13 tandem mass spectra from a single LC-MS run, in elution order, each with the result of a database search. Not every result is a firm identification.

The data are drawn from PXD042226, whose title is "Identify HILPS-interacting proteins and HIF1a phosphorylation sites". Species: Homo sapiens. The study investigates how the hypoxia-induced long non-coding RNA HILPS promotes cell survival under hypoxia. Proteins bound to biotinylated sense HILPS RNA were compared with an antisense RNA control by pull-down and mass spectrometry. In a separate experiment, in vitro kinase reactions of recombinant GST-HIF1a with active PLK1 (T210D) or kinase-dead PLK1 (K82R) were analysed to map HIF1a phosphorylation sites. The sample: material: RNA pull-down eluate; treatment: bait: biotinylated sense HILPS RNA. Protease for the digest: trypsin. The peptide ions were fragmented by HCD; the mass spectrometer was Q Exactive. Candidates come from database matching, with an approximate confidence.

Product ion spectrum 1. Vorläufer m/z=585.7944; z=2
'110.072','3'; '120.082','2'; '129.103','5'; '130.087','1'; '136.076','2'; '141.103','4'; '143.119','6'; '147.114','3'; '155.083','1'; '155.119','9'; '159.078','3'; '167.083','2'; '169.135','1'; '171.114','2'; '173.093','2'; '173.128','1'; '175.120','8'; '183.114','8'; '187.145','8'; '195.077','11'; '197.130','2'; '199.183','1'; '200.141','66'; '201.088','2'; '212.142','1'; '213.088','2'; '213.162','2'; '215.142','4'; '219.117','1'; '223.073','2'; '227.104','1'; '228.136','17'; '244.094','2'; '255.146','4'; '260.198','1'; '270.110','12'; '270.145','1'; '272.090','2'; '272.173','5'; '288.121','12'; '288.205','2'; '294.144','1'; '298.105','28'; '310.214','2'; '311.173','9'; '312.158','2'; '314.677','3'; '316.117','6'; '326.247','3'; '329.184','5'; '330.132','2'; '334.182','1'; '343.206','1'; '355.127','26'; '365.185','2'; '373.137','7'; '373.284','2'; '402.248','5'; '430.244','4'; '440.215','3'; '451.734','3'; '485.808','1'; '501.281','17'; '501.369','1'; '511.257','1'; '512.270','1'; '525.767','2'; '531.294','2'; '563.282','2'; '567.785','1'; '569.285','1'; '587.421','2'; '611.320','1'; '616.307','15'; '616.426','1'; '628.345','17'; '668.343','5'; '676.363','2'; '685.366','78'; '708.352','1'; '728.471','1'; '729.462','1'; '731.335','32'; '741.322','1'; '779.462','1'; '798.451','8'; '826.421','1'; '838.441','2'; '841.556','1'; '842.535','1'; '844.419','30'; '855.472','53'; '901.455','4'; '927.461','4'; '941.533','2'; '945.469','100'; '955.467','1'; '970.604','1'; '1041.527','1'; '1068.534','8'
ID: EE[Carbamidomethyl]GIGPENLR 65%; alternatively E[Carbamidomethyl]EGIGPENLR 5%; alternatively [Carbamidomethyl]-EEGIGPENLR 5%
Matched peaks under the best match:
- 685.366: y6
- 855.472: y8
- 298.105: b2-H2O
- 355.127: b3-H2O
- 228.136: int GIG
- 628.345: y5
- 288.121: a2
- 175.120: y1
- 798.451: y7
- 373.137: b3
- 316.117: b2
- 402.248: y3
- 668.343: y6-NH3
- 314.677: y5 2+
- 288.205: y2
- 838.441: y8-NH3
- 531.294: y4
- 512.270: y9-H2O 2+
- 611.320: y5-NH3
- 334.182: y6-H2O 2+

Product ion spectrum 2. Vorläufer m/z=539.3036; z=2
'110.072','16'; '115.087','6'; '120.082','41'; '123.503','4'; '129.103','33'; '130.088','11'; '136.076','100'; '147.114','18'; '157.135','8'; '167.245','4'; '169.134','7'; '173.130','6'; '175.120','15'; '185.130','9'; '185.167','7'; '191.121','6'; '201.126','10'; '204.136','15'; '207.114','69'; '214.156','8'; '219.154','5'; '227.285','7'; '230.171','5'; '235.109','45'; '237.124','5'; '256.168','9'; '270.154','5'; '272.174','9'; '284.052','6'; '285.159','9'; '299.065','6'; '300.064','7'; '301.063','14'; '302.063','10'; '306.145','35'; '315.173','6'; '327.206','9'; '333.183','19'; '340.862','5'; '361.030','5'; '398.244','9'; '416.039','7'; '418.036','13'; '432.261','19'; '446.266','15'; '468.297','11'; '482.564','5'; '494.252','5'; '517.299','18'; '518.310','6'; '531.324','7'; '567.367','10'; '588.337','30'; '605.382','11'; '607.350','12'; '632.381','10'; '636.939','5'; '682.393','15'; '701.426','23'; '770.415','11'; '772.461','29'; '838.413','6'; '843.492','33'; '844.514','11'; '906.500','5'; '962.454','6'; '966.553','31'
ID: AYAALAALE[Carbamidomethyl]K 75%
Matched peaks:
- 136.076: immonium Y
- 207.114: a2
- 235.109: b2
- 306.145: b3
- 129.103: y1-H2O
- 843.492: y8
- 588.337: y5
- 772.461: y7
- 701.426: y6
- 333.183: y2
- 517.299: y4
- 147.114: y1
- 446.266: y3
- 130.088: y1-NH3
- 327.206: int AALA
- 185.130: int AL
- 256.168: int AAL
- 157.135: int AL-CO
- 315.173: y2-H2O

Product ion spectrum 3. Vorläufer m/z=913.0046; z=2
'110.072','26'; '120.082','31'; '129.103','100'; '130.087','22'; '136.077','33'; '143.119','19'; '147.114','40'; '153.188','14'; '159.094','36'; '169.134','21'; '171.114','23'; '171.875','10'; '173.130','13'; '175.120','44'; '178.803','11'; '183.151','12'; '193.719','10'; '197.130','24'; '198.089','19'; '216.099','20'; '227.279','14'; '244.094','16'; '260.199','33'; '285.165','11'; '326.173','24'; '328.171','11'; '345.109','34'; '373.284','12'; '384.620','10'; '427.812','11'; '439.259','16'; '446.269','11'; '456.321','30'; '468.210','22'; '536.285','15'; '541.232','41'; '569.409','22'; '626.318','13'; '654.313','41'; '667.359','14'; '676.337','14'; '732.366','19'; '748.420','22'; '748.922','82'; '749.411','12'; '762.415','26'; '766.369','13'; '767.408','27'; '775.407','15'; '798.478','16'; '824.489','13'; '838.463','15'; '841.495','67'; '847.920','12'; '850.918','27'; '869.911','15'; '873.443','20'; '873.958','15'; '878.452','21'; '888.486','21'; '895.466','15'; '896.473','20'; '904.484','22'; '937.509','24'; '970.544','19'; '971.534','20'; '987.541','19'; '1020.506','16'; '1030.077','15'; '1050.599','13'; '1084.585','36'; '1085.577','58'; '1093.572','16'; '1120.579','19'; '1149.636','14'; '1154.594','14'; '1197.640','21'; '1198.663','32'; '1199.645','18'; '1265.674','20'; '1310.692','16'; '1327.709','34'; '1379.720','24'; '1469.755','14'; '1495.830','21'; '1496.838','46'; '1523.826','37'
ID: KVQSD[Dehydrated]GQIVLVDDWIK 65%; alternatively KVQS[Dehydrated]DGQIVLVDDWIK 25%
Matched peaks under the best match:
- 129.103: y1-H2O
- 147.114: y1
- 159.094: immonium W
- 260.199: y2
- 1379.720: b13
- 937.509: b9
- 130.087: y1-NH3
- 904.484: precursor-NH3 2+
- 888.486: y7
- 970.544: y8-NH3
- 987.541: y8
- 775.407: y6
- 1469.755: y13
- 676.337: y5
- 1050.599: b10
- 446.269: y3

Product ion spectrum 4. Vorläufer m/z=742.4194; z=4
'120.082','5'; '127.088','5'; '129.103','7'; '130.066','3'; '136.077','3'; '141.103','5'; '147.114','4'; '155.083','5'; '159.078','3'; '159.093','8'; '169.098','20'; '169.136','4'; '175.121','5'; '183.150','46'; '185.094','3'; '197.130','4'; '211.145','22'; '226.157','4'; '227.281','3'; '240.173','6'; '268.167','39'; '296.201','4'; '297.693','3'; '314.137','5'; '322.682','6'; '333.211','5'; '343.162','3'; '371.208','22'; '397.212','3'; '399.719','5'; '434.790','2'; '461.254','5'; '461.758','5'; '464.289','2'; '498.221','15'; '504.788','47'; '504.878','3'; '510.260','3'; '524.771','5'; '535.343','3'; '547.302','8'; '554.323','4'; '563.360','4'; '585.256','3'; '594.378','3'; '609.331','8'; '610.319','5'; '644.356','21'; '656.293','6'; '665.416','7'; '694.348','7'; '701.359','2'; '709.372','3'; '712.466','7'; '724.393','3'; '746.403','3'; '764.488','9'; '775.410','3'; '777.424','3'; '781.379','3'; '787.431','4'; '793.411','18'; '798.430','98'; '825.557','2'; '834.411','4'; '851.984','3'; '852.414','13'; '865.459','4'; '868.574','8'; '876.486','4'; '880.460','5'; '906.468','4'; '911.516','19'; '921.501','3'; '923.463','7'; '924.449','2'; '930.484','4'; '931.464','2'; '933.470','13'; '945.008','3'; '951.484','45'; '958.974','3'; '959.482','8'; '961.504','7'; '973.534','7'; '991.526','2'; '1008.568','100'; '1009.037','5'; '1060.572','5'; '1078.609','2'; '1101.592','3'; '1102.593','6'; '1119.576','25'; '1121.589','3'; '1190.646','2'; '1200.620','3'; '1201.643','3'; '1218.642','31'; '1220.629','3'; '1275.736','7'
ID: RIPVQAVWAGWGHASENPK[Carbamidomethyl]LPELLLK 15%; alternatively RIPVQAVWAGWGH[Carbamidomethyl]ASENPKLPELLLK 15%; alternatively RIPVQAVWAGWGHASE[Carbamidomethyl]NPKLPELLLK 5%
Matched peaks under the best match:
- 1119.576: b20-NH3 2+
- 764.488: b7
- 159.093: immonium W
- 129.103: y1-H2O
- 973.534: y17 2+
- 712.466: y6
- 665.416: b6
- 175.121: b3-H2O 2+
- 333.211: b6 2+
- 127.088: b2-NH3 2+
- 930.484: b17 2+
- 147.114: y1
- 865.459: b23 3+
- 594.378: b5
- 851.984: y15 2+
- 297.693: b5 2+
- 1078.609: b10
- 825.557: y7

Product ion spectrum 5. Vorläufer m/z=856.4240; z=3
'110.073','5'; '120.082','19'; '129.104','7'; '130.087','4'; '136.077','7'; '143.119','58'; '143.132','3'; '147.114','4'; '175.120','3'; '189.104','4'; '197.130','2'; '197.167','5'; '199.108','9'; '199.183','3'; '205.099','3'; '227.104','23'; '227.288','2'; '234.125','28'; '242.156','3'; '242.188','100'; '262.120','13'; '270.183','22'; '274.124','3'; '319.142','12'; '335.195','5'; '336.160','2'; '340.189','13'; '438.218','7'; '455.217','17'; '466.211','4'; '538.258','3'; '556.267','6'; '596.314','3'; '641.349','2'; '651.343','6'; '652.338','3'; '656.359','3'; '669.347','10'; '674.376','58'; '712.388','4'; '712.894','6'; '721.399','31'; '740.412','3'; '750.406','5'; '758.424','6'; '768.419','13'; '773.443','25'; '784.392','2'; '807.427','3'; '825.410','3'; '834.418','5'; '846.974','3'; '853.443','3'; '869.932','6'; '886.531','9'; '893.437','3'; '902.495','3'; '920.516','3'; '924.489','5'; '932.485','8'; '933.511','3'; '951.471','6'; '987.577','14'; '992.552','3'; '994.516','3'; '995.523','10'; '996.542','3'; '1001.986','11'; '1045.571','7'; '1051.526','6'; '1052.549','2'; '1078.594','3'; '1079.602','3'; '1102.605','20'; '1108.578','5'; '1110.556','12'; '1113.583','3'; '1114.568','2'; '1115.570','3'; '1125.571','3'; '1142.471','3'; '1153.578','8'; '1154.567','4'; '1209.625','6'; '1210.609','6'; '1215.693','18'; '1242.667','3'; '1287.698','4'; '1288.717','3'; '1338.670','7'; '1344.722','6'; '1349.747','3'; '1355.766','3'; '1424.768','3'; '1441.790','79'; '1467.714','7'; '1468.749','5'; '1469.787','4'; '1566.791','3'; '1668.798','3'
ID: [Carbamidomethyl]-GFGFVTYATVEEVDAAMNARPHK 65%
Matched peaks:
- 234.125: a2
- 120.082: immonium F
- 262.120: b2
- 319.142: b3
- 1110.556: y10
- 1001.986: y18 2+
- 995.523: y9
- 1153.578: y21 2+
- 1338.670: y12
- 1467.714: y13
- 136.077: immonium Y
- 438.218: a4
- 129.104: y1-H2O
- 951.471: y17 2+
- 1051.526: y19 2+
- 1209.625: y11
- 869.932: y16 2+
- 834.418: y15 2+
- 924.489: y8
- 110.073: immonium H
- 147.114: y1
- 466.211: b4
- 130.087: y1-NH3
- 1566.791: y14
- 825.410: y15-H2O 2+
- 853.443: y7
- 274.124: int AAM
- 596.314: y11-H2O 2+
- 336.160: int TYA

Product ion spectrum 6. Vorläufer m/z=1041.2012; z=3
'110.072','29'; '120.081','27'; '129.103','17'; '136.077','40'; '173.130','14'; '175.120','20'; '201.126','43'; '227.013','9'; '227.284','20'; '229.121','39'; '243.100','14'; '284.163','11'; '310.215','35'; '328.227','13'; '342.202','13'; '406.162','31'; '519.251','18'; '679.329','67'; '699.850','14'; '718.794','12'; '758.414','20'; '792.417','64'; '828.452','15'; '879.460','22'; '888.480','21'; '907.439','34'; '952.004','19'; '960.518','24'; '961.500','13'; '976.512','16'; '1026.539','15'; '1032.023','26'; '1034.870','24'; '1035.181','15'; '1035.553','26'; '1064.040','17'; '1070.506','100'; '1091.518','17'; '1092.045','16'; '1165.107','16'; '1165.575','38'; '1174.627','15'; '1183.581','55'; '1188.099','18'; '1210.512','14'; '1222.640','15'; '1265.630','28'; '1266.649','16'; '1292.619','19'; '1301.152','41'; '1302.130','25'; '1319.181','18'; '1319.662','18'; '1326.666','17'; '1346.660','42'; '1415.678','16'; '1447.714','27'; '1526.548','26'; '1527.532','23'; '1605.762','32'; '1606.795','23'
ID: DLLQSKRFQAQ[Deamidated]SLGTTYIYDIPEMFR 45%; alternatively DLLQSKRFQ[Deamidated]AQSLGTTYIYDIPEMFR 35%
Matched peaks under the best match:
- 1070.506: y8
- 679.329: y5
- 792.417: y6
- 1183.581: y9
- 201.126: a2
- 1346.660: y10
- 136.077: immonium Y
- 229.121: b2
- 1165.575: b20 2+
- 907.439: y7
- 1605.762: y13
- 120.081: immonium F
- 1447.714: y11
- 879.460: b16-H2O 2+
- 888.480: b16 2+
- 175.120: y1
- 1326.666: y22 2+
- 1026.539: b18 2+
- 1035.181: precursor-H2O 3+
- 961.500: b17-NH3 2+
- 342.202: b3

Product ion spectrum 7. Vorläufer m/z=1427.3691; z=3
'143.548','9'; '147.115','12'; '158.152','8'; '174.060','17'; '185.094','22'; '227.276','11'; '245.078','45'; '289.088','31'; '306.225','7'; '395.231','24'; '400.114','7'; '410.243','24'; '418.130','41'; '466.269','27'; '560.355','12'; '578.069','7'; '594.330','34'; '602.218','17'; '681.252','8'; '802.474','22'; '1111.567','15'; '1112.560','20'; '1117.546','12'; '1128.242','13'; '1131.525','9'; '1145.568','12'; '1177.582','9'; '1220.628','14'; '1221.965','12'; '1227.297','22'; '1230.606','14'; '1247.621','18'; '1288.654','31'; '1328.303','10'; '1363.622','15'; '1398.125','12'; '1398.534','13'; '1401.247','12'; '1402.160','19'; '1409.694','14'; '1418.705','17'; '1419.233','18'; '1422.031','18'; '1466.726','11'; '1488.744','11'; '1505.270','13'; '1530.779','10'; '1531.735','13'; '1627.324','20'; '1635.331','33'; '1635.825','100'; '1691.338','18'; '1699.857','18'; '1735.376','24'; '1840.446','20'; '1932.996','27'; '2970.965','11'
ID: [Acetyl]-MDEPSPLAQPLELNQHSRFIIGSVSEDNSEDEISNLVK 40%
Matched peaks:
- 1635.825: y29 2+ isotope
- 418.130: b3
- 594.330: int PSPLAQ
- 1635.331: y29 2+
- 289.088: b2
- 466.269: int PSPLA
- 410.243: int PLAQ
- 395.231: int PSPL
- 802.474: y7
- 1247.621: y11
- 174.060: b1
- 602.218: b5
- 1230.606: y11-NH3
- 147.115: y1

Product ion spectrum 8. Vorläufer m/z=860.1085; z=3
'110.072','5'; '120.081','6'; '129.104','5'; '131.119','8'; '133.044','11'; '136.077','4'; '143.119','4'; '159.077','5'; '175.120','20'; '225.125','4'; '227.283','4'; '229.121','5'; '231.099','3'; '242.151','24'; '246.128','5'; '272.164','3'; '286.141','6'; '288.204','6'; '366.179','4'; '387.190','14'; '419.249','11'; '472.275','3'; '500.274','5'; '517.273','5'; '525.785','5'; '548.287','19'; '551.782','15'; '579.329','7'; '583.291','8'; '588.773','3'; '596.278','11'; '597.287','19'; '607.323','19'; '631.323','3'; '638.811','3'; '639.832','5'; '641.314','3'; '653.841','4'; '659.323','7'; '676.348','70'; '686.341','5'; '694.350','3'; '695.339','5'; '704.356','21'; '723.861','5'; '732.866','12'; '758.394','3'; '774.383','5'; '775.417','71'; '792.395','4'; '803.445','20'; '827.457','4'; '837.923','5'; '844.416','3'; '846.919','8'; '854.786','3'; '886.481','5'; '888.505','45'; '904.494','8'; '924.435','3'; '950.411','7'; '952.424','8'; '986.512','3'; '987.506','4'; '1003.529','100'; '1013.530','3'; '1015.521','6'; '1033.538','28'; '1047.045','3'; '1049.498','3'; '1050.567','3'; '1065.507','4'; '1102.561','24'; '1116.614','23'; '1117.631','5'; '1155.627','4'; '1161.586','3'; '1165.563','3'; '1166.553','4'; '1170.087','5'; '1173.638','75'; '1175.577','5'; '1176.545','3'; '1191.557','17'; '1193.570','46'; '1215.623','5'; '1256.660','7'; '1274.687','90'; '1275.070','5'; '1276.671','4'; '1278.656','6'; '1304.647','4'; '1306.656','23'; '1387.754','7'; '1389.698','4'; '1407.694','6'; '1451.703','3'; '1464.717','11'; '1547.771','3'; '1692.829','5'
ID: LQVEHPVTEC[Carbamidomethyl]ITGLDLVQE[Dehydrated]M[Oxidation]IR 70%; alternatively LQVEHPVTEC[Carbamidomethyl]ITGLD[Dehydrated]LVQEM[Oxidation]IR 5%
Matched peaks under the best match:
- 1193.570: b10
- 1033.538: b9
- 242.151: b2
- 1306.656: b11
- 704.356: b12 2+
- 175.120: y1
- 803.445: b7
- 597.287: b10 2+
- 607.323: b5
- 387.190: int TGLD
- 732.866: b13 2+
- 1464.717: b13
- 133.044: immonium C(cam)
- 904.494: b8
- 846.919: b15 2+
- 579.329: a5
- 288.204: y2
- 1015.521: b9-H2O
- 1407.694: b12
- 286.141: int GLD
- 1278.656: a11
- 886.481: y7
- 1692.829: b15
- 110.072: immonium H
- 837.923: y14 2+
- 723.861: b13-H2O 2+
- 517.273: b9 2+
- 1389.698: b12-H2O
- 366.179: int VEH
- 225.125: b2-NH3
- 272.164: int ITG
- 986.512: y17 2+
- 588.773: b10-NH3 2+
- 1176.545: b10-NH3

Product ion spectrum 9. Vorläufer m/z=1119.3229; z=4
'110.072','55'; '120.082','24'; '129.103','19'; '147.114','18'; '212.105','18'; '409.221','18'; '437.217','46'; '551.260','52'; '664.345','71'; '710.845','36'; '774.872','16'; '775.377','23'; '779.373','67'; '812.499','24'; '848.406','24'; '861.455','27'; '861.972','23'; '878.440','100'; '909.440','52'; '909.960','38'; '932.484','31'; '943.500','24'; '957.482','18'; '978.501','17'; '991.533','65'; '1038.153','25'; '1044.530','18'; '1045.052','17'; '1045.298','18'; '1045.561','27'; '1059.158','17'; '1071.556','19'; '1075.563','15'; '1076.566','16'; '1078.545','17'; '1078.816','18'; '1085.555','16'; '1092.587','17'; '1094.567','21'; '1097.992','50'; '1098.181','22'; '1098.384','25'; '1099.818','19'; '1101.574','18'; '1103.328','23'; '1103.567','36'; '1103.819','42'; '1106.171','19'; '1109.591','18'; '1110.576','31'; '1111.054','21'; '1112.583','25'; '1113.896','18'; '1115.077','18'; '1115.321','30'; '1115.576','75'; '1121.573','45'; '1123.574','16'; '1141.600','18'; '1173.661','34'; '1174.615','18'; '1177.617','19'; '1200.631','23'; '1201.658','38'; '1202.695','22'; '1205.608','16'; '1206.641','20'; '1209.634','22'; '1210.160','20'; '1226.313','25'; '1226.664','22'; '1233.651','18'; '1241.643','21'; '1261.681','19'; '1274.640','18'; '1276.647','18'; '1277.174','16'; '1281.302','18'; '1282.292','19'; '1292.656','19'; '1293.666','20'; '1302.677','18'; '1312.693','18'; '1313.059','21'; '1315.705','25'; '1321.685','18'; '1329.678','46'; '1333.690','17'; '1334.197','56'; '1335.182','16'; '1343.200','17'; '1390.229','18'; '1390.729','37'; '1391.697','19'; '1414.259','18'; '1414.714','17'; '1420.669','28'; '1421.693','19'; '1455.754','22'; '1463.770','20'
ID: no reliable match

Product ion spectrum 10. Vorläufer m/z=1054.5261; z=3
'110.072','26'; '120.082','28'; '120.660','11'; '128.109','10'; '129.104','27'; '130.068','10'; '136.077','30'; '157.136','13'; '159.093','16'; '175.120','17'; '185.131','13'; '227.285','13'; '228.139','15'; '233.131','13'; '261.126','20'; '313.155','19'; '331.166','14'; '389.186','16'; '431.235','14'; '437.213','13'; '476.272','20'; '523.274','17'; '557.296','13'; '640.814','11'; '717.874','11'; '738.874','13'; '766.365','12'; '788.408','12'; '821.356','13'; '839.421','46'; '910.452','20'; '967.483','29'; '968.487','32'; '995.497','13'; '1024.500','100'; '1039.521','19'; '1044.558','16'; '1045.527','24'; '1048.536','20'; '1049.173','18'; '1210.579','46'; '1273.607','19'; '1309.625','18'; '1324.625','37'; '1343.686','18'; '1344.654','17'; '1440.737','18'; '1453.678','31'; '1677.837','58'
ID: IAPYVAHNFSKLFSMENWGGATFDVAMR picked at isotope +2 75%; alternatively IAPYVAHN[Deamidated]FSKLFSMENWGGATFDVAMR picked at isotope +1 15%
Matched peaks under the best match:
- 1024.500: y10
- 839.421: y7
- 1210.579: y11
- 1324.625: y12
- 968.487: y9 isotope
- 1453.678: y13
- 136.077: immonium Y
- 967.483: y9
- 120.082: immonium F
- 110.072: immonium H
- 476.272: y4
- 261.126: int PY
- 910.452: y8
- 175.120: y1
- 159.093: immonium W
- 431.235: int APYV
- 157.136: a2
- 185.131: b2
- 233.131: int PY-CO

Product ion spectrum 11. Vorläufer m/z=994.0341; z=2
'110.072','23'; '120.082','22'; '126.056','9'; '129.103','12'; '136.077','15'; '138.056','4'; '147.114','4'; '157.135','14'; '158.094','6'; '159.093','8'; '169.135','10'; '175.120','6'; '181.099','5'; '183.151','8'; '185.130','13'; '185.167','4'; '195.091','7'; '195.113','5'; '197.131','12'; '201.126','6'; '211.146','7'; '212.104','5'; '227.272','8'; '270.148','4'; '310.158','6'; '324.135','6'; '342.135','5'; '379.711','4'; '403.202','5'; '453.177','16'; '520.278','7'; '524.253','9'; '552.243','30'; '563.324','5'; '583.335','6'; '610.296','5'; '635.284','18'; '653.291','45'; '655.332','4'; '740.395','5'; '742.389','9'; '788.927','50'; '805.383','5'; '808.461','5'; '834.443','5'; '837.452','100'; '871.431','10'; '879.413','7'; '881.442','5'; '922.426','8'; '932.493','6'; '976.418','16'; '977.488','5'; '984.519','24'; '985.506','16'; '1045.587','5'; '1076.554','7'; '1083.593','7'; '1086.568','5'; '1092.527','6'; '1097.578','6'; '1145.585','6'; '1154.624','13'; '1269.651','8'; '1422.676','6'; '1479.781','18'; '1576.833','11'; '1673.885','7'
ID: AIEPPPLDAVIEAEH[Oxidation]TLR 70%
Matched peaks:
- 837.452: y15 2+
- 788.927: y14 2+
- 984.519: y8
- 110.072: immonium H
- 1479.781: y13
- 157.135: a2
- 1154.624: y10
- 185.130: b2
- 1576.833: y14
- 871.431: y7
- 742.389: y6
- 183.151: int PL-CO
- 1269.651: y11
- 520.278: int PPPLD
- 1083.593: y9
- 1673.885: y15
- 211.146: int PL
- 175.120: y1
- 158.094: y1-NH3
- 195.113: int PP
- 740.395: y13 2+

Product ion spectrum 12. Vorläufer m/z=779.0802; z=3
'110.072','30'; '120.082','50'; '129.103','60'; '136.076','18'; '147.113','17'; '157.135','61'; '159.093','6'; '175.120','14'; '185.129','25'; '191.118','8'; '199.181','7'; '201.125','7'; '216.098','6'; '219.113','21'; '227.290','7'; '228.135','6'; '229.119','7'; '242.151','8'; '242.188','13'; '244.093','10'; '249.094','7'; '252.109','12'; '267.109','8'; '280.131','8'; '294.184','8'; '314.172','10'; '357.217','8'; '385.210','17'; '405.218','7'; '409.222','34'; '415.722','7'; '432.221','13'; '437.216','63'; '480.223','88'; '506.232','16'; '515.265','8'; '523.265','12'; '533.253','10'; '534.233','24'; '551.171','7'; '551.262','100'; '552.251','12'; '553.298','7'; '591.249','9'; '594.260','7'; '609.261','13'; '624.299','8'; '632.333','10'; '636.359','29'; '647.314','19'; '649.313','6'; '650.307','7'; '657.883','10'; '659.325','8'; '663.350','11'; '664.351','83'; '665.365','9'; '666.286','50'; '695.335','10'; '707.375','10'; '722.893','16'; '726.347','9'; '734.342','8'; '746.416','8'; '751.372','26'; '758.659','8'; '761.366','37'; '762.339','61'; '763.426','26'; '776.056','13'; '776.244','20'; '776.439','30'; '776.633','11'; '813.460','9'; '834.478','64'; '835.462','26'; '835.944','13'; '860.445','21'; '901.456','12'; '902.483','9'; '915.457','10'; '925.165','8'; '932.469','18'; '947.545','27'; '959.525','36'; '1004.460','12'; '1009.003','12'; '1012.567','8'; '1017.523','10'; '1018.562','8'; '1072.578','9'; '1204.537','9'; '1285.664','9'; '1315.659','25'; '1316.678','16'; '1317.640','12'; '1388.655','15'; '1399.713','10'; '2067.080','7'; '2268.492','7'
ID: AIEALKEFNEDGALAVLQQ[Deamidated]FK 50%; alternatively AIEALKEFNEDGALAVLQ[Deamidated]QFK 45%
Matched peaks under the best match:
- 834.478: y7
- 157.135: a2
- 129.103: y1-H2O
- 120.082: immonium F
- 409.222: y7-NH3 2+
- 947.545: y8
- 763.426: y6
- 751.372: b14 2+
- 185.129: b2
- 385.210: b4
- 147.113: y1
- 1388.655: b13
- 1317.640: b12
- 244.093: int DGA
- 314.172: b3
- 902.483: b8
- 659.325: b12 2+
- 746.416: y6-NH3
- 242.151: int GAL
- 294.184: y2
- 357.217: a4
- 650.307: b12-H2O 2+

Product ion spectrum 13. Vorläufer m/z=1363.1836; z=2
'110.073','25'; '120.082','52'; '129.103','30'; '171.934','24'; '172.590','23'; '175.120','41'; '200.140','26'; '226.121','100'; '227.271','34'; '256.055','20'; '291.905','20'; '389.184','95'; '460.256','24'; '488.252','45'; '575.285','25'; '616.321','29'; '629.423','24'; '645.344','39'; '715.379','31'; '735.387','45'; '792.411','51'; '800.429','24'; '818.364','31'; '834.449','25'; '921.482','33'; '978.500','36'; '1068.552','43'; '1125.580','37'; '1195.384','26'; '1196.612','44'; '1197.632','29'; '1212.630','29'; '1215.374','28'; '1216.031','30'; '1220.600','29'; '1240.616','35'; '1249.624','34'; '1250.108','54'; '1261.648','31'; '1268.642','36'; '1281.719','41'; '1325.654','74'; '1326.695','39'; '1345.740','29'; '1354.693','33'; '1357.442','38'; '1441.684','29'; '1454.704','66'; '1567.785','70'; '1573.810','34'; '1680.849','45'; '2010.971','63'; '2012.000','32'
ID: NLPQYVSNELLEEAFSVFGQVE[Carbamidomethyl]R 70%
Matched peaks:
- 389.184: int PQY
- 1325.654: y11
- 1567.785: y13
- 1454.704: y12
- 2010.971: y17
- 120.082: immonium F
- 792.411: y6
- 488.252: int PQYV
- 1680.849: y14
- 1196.612: y10
- 175.120: y1
- 645.344: y5
- 1125.580: y9
- 978.500: y8
- 1240.616: y21-H2O 2+
- 1249.624: y21 2+
- 1354.693: precursor-NH3 2+
- 715.379: b6
- 616.321: b5
- 200.140: a2
- 575.285: int PQYVS
- 460.256: y3